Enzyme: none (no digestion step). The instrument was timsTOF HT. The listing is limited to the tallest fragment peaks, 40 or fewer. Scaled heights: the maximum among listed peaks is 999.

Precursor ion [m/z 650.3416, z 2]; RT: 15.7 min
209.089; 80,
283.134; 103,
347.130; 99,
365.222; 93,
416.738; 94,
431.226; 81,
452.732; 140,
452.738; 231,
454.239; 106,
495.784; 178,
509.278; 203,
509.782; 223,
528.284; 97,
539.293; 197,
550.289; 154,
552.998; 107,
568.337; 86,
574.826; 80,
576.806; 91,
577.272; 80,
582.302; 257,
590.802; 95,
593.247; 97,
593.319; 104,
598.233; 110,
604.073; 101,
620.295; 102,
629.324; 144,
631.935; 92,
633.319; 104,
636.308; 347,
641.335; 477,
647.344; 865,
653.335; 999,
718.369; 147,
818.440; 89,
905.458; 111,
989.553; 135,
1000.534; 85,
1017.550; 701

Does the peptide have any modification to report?
Negative.

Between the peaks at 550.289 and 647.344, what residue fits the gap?
Gap of 97.055 observed, consistent with residue mass 97.053 for proline (P).

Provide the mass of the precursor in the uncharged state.
1298.669 Da, found by subtracting 1.00728 from the m/z and multiplying the difference by 2.

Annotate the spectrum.
  283.134 y2
  365.222 int(PPGL)
  452.738 b9^2
  454.239 b4
  509.278 b10^2
  509.782 b10^2 isotope
  528.284 int(PPGLY)
  539.293 int(PKNQA)
  550.289 y5
  582.302 b5
  590.802 b11^2
  593.319 y11^2
  629.324 y6-H2O
  636.308 b6-NH3
  641.335 prec-H2O^2
  647.344 y6
  653.335 b6
  718.369 y7
  989.553 a10
  1000.534 b10-NH3
  1017.550 b10

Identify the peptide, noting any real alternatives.
NPKNQAPPGLYT - almost certain, 99%